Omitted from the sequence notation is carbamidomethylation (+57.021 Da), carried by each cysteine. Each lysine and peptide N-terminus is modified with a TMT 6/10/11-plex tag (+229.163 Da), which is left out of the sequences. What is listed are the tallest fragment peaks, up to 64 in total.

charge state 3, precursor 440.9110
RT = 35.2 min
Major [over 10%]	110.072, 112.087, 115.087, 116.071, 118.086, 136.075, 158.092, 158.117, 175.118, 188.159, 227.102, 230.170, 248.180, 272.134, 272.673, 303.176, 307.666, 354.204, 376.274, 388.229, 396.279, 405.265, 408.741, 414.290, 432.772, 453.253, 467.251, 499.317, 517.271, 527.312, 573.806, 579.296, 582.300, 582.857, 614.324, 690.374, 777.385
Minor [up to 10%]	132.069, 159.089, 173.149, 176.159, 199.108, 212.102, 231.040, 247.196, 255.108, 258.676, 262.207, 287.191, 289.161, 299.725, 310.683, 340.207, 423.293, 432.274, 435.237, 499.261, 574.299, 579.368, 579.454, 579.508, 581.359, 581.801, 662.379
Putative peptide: GTRYPEVNR - very strong, 99%
PTMs: only the fixed ones; Chemical formula: C54[13C]4H94N17[15N]O17; Explained intensity: 46%; Cleavages seen: 7 of 8; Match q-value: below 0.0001; Observed mass: 1319.711 Da; Stretches of unproven order: T2-R3
Assigned peaks: 112.087 (R-NH3 immonium); 136.075 (Y immonium); 158.092 (y1-NH3); 175.118 (y1); 230.170 (tag ion); 272.134 (y2-NH3); 272.673 (b3++); 287.191 (b1); 289.161 (y2); 307.666 (y5++); 354.204 (b4++); 388.229 (y3); 435.237 (precursor-NH3+++); 467.251 (b6++); 499.261 (y4-H2O); 517.271 (y4); 527.312 (b3-NH3); 573.806 (b8++); 614.324 (y5); 690.374 (b4-NH3); 777.385 (y6)

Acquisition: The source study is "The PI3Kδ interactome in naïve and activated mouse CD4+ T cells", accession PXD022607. The sample was obtained from Mus musculus. Sample details: material: CD4+ T cell blasts; extract: streptavidin affinity purification; mixed: p110δ-AviTag vs control pull-down, unstimulated vs TCR-stimulated. Cleaved with trypsin. How were the spectra acquired? On Q Exactive Plus, using HCD.